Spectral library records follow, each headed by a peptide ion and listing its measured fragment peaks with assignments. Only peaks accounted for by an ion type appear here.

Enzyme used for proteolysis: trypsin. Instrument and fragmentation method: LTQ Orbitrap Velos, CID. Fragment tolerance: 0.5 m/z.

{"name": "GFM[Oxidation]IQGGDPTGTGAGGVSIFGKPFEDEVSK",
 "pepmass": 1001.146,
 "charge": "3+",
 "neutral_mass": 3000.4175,
 "data": [[352.1, 41, "b3"], [465.2, 31, "b4"], [593.3, 57, "b5"], [650.3, 30, "b6"], [822.4, 69, "b8"], [823.4, 24, "b8 M+1"], [848.7, 28, "y16²⁺"], [933.5, 141, "y8-NH3 or y28³⁺"], [950.5, 34, "y8"], [951.6, 19, "y8 M+1"], [1042.3, 24, "y21²⁺"], [1081.6, 35, "y22-H2O²⁺"], [1090.9, 784, "y22²⁺"], [1148.4, 147, "y23²⁺ or b24²⁺"], [1176.8, 236, "y24²⁺"], [1205.4, 999, "y25²⁺"], [1269.4, 344, "y26²⁺"], [1326.0, 314, "y27²⁺"]]}
Match confidence: confident

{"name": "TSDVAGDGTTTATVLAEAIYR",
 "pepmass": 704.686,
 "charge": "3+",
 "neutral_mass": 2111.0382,
 "data": [[338.1, 194, "y2"], [403.2, 90, "b4"], [451.1, 257, "y3"], [474.1, 137, "b5"], [522.3, 289, "y4"], [523.2, 77, "y4 M+1"], [580.9, 104, "b13-H2O²⁺"], [630.4, 999, "b14-H2O²⁺"], [639.6, 135, "b14²⁺"], [651.3, 509, "y5"], [652.4, 135, "y5 M+1"], [722.4, 621, "y6"], [723.4, 199, "y6 M+1"], [731.5, 228, "b16²⁺"], [796.1, 202, "b17²⁺"], [811.1, 183, "y16-H2O²⁺"], [820.0, 181, "y16²⁺"], [822.4, 77, "b18-H2O²⁺"], [831.6, 561, "b18²⁺"], [835.5, 417, "y7"], [836.4, 177, "y7 M+1"], [846.6, 138, "y17-H2O²⁺"], [855.7, 163, "y17²⁺"], [888.2, 696, "b19²⁺"], [905.3, 109, "b10 or y18²⁺"], [934.5, 73, "y8"], [962.7, 125, "y19²⁺"], [969.7, 114, "b20²⁺"], [1160.5, 82, "b13-H2O"], [1259.5, 60, "b14-H2O"], [1277.6, 164, "b14"], [1278.6, 105, "b14 M+1"]]}
Match confidence: confident